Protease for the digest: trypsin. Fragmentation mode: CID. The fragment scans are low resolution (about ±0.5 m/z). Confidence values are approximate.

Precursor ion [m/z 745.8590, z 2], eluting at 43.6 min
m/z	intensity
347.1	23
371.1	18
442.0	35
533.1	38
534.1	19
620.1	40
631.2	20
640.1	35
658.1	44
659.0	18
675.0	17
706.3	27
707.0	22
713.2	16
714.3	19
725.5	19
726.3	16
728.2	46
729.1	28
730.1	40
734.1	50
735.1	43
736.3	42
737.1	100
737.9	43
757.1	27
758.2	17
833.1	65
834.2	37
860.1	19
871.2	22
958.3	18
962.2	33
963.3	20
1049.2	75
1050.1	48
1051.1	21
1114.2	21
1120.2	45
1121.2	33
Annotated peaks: 347.1 y3 +AEK, 533.1 y4 +W, 620.1 y5 +S, 734.1 y6 +N, 833.1 y7 +V, 962.2 y8 +E, 1049.2 y9 +S, 1120.2 y10 +A, 371.1 b4, 442.0 b5 +A, 658.1 b7 +SE, 757.1 b8 +V, 871.2 b9 +N, 958.3 b10 +S, 659.0 b7+i, 758.2 b8+i, 834.2 y7+i, 963.3 y8+i, 1050.1 y9+i, 1121.2 y10+i
Proposed peptide: AAEVASEVNSWAEK - 0.99
Modifications: none
Formula: C64H99N17O24
Calculated mass: 1489.7049 Da
Intensity explained: 53%
Order not shown by the fragments: A1-V4, A12-K14